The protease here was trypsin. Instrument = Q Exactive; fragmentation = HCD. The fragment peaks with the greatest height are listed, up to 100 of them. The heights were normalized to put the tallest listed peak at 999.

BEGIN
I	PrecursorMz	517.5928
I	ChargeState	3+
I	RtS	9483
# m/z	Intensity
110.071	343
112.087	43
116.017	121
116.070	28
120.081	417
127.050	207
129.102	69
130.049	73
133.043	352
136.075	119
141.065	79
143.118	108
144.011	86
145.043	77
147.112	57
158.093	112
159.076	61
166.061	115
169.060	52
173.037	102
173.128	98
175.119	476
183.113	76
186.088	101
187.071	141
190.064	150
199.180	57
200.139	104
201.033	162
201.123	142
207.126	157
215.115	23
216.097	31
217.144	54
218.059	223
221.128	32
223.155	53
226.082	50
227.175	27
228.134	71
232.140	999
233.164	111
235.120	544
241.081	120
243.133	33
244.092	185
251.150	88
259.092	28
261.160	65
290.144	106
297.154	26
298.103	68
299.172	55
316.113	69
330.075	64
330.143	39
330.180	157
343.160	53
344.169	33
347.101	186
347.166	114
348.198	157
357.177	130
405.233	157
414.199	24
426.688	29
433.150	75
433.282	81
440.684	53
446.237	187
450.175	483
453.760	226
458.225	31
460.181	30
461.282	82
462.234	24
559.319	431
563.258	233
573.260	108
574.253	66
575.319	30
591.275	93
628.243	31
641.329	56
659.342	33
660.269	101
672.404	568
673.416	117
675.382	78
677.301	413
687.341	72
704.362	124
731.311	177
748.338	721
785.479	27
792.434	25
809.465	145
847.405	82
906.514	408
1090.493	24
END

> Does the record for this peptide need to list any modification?
Yes, list carbamidomethylation on C11.

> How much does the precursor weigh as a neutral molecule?
1549.757 Da, which is the difference m/z − 1.00728 multiplied by 3.

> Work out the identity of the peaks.
175.119 -> y1 +R, 290.144 -> y2 +D, 450.175 -> y3 +C[Carbamidomethyl], 563.258 -> y4 +I, 677.301 -> y5 +N, 748.338 -> y6 +A, 847.405 -> y7 +V, 1090.493 -> y9 +NE, 201.123 -> b2 +IS, 461.282 -> b4 +FI, 575.319 -> b5 +N, 704.362 -> b6 +E, 158.093 -> y1-NH3, 433.150 -> y3-NH3, 660.269 -> y5-NH3, 731.311 -> y6-NH3, 183.113 -> b2-H2O, 330.180 -> b3-H2O, 687.341 -> b6-NH3, 173.128 -> a2, 433.282 -> a4, 299.172 -> internal ANI, 343.160 -> internal NEV, 357.177 -> internal INE, 414.199 -> internal NEVA, 462.234 -> internal SFIN, 112.087 -> imm. R-NH3, 120.081 -> imm. F, 133.043 -> imm. C(cam)

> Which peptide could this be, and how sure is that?
1. ISFINEVANIC[Carbamidomethyl]DR: 99%

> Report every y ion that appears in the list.
y1, y2, y3, y4, y5, y6, y7 and y9.

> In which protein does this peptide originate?
UDP-glucose 6-dehydrogenase (Osc7112_2788, K9VI80, Phormidium nigroviride), residues 247 to 259 (not unique: other genes encoding it, 1).

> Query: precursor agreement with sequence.
Against the calculated m/z of 517.5926, the error is +0.4 ppm.

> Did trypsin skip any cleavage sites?
None present.